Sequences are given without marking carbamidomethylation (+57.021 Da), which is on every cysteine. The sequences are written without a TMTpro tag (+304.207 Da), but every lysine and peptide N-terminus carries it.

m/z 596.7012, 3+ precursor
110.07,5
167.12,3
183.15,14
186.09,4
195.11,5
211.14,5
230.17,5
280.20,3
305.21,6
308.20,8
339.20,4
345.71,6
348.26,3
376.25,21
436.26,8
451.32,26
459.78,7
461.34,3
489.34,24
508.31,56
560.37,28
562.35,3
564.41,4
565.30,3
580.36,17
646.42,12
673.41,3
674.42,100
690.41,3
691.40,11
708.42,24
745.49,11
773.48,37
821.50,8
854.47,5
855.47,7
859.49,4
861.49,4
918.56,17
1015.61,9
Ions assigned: internal-PP-CO 167.12; internal-PI-CO 183.15; internal-AN 186.09; internal-PP 195.11; internal-PI 211.14; whole tag 305.21; internal-PPI 308.20; internal-PIQ 339.20; y3-H2O^2+ 345.71; a1 348.26; b1 376.25; internal-PPIQ 436.26; y1 451.32; y5^2+ 459.78; a2 461.34; b2 489.34; y6^2+ 508.31; b3 560.37; y2-H2O 562.35; internal-PPIQE 565.30; y2 580.36; a4 646.42; b4 674.42; y3-H2O 690.41; y3-NH3 691.40; y3 708.42; a5 745.49; b5 773.48; y4 821.50; y5 918.56; y6 1015.61
Ranked matches:
* AIANVPPIQEK (prob. 99%)
Modified residues: only the fixed ones | Molecular formula: C69[13C]14H140N16[15N]4O22 | Monoisotopic mass: 1787.0802 Da | Precursor mass error: +0.9 ppm | Backbone bonds with an ion: 10 of 10 | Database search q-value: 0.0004 | Organism: Homo sapiens | Measured neutral mass: 1787.082 Da | Order not fixed by the main ion series: none

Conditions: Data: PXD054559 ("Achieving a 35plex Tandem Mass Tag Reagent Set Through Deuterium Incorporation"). organism=Homo sapiens. The sample: material: cells. enzyme=trypsin. Spectra were acquired by HCD fragmentation.